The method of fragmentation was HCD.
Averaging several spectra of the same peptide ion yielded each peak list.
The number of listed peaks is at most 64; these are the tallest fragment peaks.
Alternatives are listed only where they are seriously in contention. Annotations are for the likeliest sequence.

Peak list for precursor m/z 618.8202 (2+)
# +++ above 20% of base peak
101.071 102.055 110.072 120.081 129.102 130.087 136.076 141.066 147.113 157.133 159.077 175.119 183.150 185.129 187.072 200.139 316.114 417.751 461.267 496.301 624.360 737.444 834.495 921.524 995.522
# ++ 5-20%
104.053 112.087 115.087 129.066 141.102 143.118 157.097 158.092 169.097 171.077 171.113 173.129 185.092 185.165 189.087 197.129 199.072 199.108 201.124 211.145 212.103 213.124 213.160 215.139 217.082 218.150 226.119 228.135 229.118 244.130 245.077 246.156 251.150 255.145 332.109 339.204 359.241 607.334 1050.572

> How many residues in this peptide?
Residue count: 11.

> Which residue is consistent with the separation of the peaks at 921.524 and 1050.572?
Taking the difference yields 129.048, in agreement with glutamate (E), residue mass 129.043.

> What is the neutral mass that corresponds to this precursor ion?
M = (m/z − 1.00728) × 2 = 1235.626 Da.

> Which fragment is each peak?
175.119 is y1, 246.156 is y2, 359.241 is y3, 496.301 is y4, 624.360 is y5, 737.444 is y6, 834.495 is y7, 417.751 is y7²⁺, 921.524 is y8, 461.267 is y8²⁺, 1050.572 is y9, 187.072 is b2, 316.114 is b3, 158.092 is y1-NH3, 607.334 is y5-NH3, 159.077 is a2, 157.097 is internal-SP-CO, 157.133 is internal-LA-CO, 183.150 is internal-PL-CO, 185.092 is internal-SP, 185.129 is internal-LA, 189.087 is internal-ES-CO, 199.072 is internal-ES-H2O, 211.145 is internal-PL, 217.082 is internal-ES, 245.077 is internal-DE, 251.150 is internal-HL, 332.109 is internal-DES, 339.204 is internal-PLQ, 101.071 is imm. Q, 102.055 is imm. E, 110.072 is imm. H, 112.087 is imm. R-NH3

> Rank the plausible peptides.
ADESPLQHLAR
Confidence: 0.85
Other candidates: ADESPIQHLAR (0.15)

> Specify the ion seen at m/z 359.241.
The ion observed at m/z 359.241 is y3. It represents the last 3 residues (LAR), charge 1+.

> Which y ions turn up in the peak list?
y1, y2, y3, y4, y5, y6, y7, y8 and y9.

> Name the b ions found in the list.
b2 and b3.